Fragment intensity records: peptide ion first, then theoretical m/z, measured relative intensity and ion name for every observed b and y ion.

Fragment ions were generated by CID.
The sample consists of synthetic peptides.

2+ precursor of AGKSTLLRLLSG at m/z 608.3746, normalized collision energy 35
257.1608 8 b3
276.1554 2 y3
344.1928 14 b4
389.2395 2 y4
414.2585 17 b8++
445.2405 8 b5
470.8005 23 b9++
480.2979 2 y9++
527.3426 100 b10++
544.3453 38 y10++
545.3406 42 y5
558.3246 28 b6
570.8586 63 b11++
572.8561 12 y11++
658.4246 47 y6
671.4086 17 b7
771.5087 30 y7
827.5098 23 b8
872.5564 45 y8
940.5938 15 b9
959.5884 81 y9
1053.6779 11 b10

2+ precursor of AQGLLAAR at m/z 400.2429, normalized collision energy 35
175.1190 2 y1
200.1030 30 b2
246.1561 5 y2
257.1244 5 b3
317.1932 14 y3
364.7243 6 y7++
370.2085 13 b4
430.2773 28 y4
483.2926 7 b5
543.3613 7 y5
554.3297 2 b6
600.3828 100 y6
625.3668 1 b7

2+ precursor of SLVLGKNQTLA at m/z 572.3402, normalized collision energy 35
201.1234 22 b2
300.1918 72 b3
413.2758 58 b4
420.7505 6 b8++
422.7480 6 y8++
432.2453 3 y4
470.2973 11 b5
471.2744 6 b9++
472.2822 75 y9++
527.8164 17 b10++
528.8242 6 y10++
546.2882 6 y5
598.3923 3 b6
674.3832 14 y6
712.4352 6 b7
731.4046 100 y7
840.4938 22 b8
844.4887 58 y8
943.5571 11 y9

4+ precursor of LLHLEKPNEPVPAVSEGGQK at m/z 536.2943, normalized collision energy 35
303.1481 14 y6++
332.1928 2 y3
352.6823 11 y7++
389.2143 24 y4
391.2205 2 b10+++
424.2433 1 b11+++
436.7273 31 y9++
456.5942 12 b12+++
480.2733 14 b13+++
513.2961 27 b14+++
518.2569 13 y5
585.3210 2 b16+++
586.3271 5 b10++
604.3281 2 b17+++
605.2889 48 y6
606.3610 16 b5
623.3353 2 b18+++
635.8613 69 b11++
639.3339 1 y18+++
666.0215 1 b19+++
704.3574 8 y7
719.9062 100 b13++
769.4405 39 b14++
775.3945 2 y8
812.9565 2 b15++
872.4472 1 y9

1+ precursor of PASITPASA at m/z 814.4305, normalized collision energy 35
256.1292 3 b3
345.1768 57 y4
369.2133 3 b4
470.2609 100 b5
567.3137 3 b6
638.3508 11 b7
725.3828 25 b8

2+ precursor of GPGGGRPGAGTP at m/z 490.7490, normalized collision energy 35
155.0815 1 b2
212.1030 1 b3
217.1183 1 y2
269.1244 2 b4
326.1459 1 b5
354.1828 1 b9++
402.1983 6 y5
433.2174 100 b11++
462.2383 4 y11++
482.2470 98 b6
499.2511 6 y6
655.3522 1 y7
707.3583 5 b9
712.3737 4 y8
764.3798 4 b10
769.3951 3 y9
826.4166 9 y10
865.4275 53 b11

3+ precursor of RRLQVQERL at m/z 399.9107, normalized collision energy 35
132.1019 4 y1
157.1084 5 b2++
209.1264 1 y3++
213.6504 4 b3++
277.6797 8 b4++
288.2030 29 y2
313.2095 12 b2
322.6899 4 y5++
327.2139 8 b5++
386.7192 5 y6++
391.2432 59 b6++
417.2456 19 y3
426.2935 17 b3
443.2613 3 y7++
455.7645 100 b7++
521.3118 4 y8++
533.8151 9 b8++
545.3042 41 y4
644.3726 12 y5
653.4205 1 b5
772.4312 1 y6
885.5153 3 y7

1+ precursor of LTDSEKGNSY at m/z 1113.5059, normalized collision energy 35
330.1660 2 b3
417.1980 4 b4
440.1776 2 y4
546.2406 37 b5
568.2725 77 y5
674.3356 39 b6
697.3151 16 y6
731.3570 51 b7
784.3472 71 y7
845.4000 100 b8
899.3741 34 y8
932.4319 84 b9
1000.4218 7 y9

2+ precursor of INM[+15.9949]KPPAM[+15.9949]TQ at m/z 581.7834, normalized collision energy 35
228.1343 12 b2
248.1241 13 y2
375.1697 22 b3
394.7022 1 y7++
395.1595 5 y3
458.2250 2 b8++
466.1966 1 y4
468.2199 14 y8++
503.2646 20 b4
508.7488 16 b9++
525.2413 28 y9++
563.2494 12 y5
600.3174 2 b5
660.3021 100 y6
697.3702 2 b6
768.4073 10 b7
788.3971 31 y7
915.4427 21 b8
935.4325 28 y8
1016.4904 13 b9
1049.4755 1 y9

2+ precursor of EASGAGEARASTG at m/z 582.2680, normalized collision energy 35
177.0870 11 y2
201.0870 3 b2
264.1190 6 y3
281.6508 3 y6++
288.1190 1 b3
335.1561 5 y4
345.1405 2 b4
374.6828 3 y8++
410.2014 4 y9++
415.1936 1 b9++
416.1776 24 b5
438.7121 7 y10++
450.7121 1 b10++
473.1991 18 b6
482.2281 37 y11++
491.2572 28 y5
494.2281 14 b11++
517.7467 17 y12++
544.7520 36 b12++
562.2944 53 y6
602.2416 6 b7
673.2787 7 b8
691.3369 14 y7
748.3584 100 y8
819.3955 10 y9
829.3799 18 b9
876.4170 17 y10
900.4170 15 b10
963.4490 25 y11
987.4490 26 b11